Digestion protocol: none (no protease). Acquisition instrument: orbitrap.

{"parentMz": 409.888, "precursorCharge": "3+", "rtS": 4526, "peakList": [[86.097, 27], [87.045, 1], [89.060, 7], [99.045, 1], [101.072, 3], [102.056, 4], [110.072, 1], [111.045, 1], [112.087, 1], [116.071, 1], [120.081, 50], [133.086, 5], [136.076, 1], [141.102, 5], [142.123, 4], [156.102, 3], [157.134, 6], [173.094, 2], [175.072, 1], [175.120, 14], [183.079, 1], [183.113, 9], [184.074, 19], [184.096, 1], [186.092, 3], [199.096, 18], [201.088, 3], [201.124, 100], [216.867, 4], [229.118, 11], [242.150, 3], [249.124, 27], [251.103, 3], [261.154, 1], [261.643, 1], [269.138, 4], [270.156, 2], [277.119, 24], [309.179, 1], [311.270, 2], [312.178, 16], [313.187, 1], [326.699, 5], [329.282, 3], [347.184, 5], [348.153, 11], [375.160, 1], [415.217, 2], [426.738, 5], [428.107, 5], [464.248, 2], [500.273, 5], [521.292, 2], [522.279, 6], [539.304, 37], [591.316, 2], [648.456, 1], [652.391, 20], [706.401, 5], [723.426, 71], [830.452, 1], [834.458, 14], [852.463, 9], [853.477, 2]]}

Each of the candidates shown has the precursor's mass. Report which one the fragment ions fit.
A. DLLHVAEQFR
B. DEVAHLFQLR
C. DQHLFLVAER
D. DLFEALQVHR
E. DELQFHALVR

Final answer: D, DLFEALQVHR. Matched b and y ions stand at 3 for A, 1 for B, 1 for C, 11 for D and 1 for E.

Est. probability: 99%
Fragment annotation: 86.097 = imm. L/I, 101.072 = imm. Q, 102.056 = imm. E, 110.072 = imm. H, 112.087 = imm. R-NH3, 120.081 = imm. F, 173.094 = int EA-CO, 175.120 = y1, 183.079 = int EA-H2O, 201.088 = int EA, 201.124 = a2, 229.118 = b2, 242.150 = int LQ, 249.124 = int FE-CO, 261.643 = y4-NH3++, 270.156 = y4++, 277.119 = int FE, 312.178 = y2, 313.187 = int ALQ, 326.699 = y5++, 348.153 = int FEA, 426.738 = y7++, 500.273 = y8++, 521.292 = y4-H2O, 522.279 = y4-NH3, 539.304 = y4, 652.391 = y5, 706.401 = y6-NH3, 723.426 = y6, 834.458 = y7-H2O, 852.463 = y7